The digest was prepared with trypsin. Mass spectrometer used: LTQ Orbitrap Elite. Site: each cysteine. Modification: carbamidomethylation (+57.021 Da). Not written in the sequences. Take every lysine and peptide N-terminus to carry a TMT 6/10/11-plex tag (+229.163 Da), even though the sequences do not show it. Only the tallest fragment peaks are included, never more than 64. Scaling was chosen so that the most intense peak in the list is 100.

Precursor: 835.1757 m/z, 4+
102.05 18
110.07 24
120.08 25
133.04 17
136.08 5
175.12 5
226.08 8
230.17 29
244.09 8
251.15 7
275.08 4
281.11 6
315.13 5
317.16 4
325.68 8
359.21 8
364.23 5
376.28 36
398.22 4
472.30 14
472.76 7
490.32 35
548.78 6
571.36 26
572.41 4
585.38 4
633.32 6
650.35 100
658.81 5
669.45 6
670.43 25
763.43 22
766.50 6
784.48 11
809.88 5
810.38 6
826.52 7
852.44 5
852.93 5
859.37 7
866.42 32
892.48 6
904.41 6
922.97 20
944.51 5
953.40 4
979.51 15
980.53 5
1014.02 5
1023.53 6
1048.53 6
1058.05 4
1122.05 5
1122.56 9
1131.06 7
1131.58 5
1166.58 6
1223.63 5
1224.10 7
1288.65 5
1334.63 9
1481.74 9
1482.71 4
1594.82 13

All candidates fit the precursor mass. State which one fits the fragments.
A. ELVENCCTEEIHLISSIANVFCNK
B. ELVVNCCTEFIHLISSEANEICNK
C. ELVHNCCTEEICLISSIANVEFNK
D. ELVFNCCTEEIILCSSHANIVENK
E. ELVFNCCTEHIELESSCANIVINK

ELVVNCCTEFIHLISSEANEICNK, option B.

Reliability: 0.99
Interpreted peaks: y3 at 650.35, y1 at 376.28, y2 at 490.32, b12^2 at 866.42, whole tag at 230.17, b3 at 571.36, imm F at 120.08, b4 at 670.43, imm H at 110.07, y4 at 763.43, b13^2 at 922.97, imm E at 102.05, imm C(cam) at 133.04, b14^2 at 979.51, b2 at 472.30, b5 at 784.48, b9 at 1334.63, b17-NH3^2 at 1122.56, int(NE) at 244.09, b1 at 359.21, y3^2 at 325.68, int(NE-H2O) at 226.08, b17^2 at 1131.06, int(IH) at 251.15, y5 at 892.48, y3-NH3 at 633.32, b18^2 at 1166.58, b15-H2O^2 at 1014.02, b17-H2O^2 at 1122.05, int(EAN) at 315.13, b6 at 944.51, int(IHL) at 364.23, y3-NH3^2 at 317.16, int(FIH) at 398.22, int(NC) at 275.08